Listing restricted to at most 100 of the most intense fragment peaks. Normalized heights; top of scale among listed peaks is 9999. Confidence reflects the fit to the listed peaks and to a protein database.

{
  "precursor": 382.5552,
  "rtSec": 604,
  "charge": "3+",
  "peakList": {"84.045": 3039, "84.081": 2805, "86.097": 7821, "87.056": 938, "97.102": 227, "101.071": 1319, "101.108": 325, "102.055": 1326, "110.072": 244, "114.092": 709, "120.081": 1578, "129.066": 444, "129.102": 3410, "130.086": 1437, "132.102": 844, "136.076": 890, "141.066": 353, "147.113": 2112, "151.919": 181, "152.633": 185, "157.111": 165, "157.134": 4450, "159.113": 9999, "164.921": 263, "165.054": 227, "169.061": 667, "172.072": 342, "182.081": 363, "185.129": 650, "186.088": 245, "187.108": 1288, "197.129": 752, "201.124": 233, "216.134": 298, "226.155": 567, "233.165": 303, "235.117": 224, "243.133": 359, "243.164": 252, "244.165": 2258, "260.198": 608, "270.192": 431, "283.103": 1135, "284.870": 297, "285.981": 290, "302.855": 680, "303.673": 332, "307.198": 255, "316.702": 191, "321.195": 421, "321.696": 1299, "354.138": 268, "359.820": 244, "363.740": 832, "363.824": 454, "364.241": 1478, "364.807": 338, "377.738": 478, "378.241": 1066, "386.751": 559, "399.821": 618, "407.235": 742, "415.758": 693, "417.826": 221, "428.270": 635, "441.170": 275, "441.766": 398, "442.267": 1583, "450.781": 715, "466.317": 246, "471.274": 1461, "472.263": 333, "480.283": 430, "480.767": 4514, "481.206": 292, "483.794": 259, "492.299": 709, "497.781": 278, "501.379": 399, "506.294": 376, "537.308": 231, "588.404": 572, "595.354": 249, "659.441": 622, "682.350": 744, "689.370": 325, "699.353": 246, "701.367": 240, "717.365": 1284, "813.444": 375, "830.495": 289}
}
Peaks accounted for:
147.113  y1 +K
260.198  y2 +L
501.379  y4 +KI
588.404  y5 +S
659.441  y6 +A
830.495  y8 +GN
415.758  y8^2
480.283  y9^2 +E
187.108  b2 +SV
129.102  y1-H2O
130.086  y1-NH3
378.241  y7-H2O^2
471.274  y9-H2O^2
159.113  a2
84.045  immonium E-H2O
84.081  immonium K-NH3
86.097  immonium L/I
87.056  immonium N
101.108  immonium K
102.055  immonium E
What it could be: {"SVEGNASKILK": "confident, 99%"}
Modified residues: none
Chemical formula: C49H88N14O17
Calculated monoisotopic mass: 1144.6452 Da
Precursor error: -1.2 ppm
Organism: Homo sapiens
Residues the ladder does not order: S1-V2, G4-N5, K8-I9

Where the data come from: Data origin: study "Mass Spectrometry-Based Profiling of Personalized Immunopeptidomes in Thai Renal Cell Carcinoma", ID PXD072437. The sample originates from Homo sapiens. A protease was not used on the sample before the peptides were measured. Run on Q Exactive HF.